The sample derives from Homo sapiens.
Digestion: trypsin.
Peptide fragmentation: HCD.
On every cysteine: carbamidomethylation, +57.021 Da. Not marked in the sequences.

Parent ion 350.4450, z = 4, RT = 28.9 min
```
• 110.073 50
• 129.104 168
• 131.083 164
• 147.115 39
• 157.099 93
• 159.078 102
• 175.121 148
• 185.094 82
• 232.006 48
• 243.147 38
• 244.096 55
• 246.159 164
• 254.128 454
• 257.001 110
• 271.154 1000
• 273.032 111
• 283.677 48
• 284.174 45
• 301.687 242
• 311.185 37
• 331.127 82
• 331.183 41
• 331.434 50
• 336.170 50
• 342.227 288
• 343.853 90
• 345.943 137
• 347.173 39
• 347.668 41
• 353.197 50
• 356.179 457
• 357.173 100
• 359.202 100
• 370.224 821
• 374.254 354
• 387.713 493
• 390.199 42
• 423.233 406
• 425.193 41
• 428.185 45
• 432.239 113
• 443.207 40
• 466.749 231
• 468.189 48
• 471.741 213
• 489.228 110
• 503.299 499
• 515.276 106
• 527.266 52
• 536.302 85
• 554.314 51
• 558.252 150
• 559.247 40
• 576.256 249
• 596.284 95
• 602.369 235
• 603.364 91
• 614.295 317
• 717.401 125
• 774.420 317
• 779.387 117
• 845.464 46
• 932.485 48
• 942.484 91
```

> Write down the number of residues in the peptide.
13 amino acid residues.

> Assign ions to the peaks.
y1 +R 175.121 | y2 +A 246.159 | y3 +K 374.254 | y4 +E 503.299 | y5 +V 602.369 | y5 2+ 301.687 | y6 +D 717.401 | y6 2+ 359.202 | y7 +G 774.420 | y7 2+ 387.713 | y8 +A 845.464 | y8 2+ 423.233 | y9 +S 932.485 | y9 2+ 466.749 | y10 2+ +P 515.276 | y10 3+ 343.853 | b2 +NR 271.154 | b3 +V 370.224 | b5 +PS 554.314 | y4-H2O 2+ 243.147 | b2-NH3 254.128 | b3-NH3 353.197 | b5-H2O 536.302 | b8-H2O 779.387 | b8-H2O 2+ 390.199 | a3 342.227 | precursor-H2O 4+ 345.943 | internal SA-CO 131.083 | internal PS-CO 157.099 | internal SA 159.078 | internal PS 185.094 | internal AGD 244.096 | internal SAGD 331.127 | internal PSAGD 428.185

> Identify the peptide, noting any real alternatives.
NRVPSAGDVEKAR, probability 99%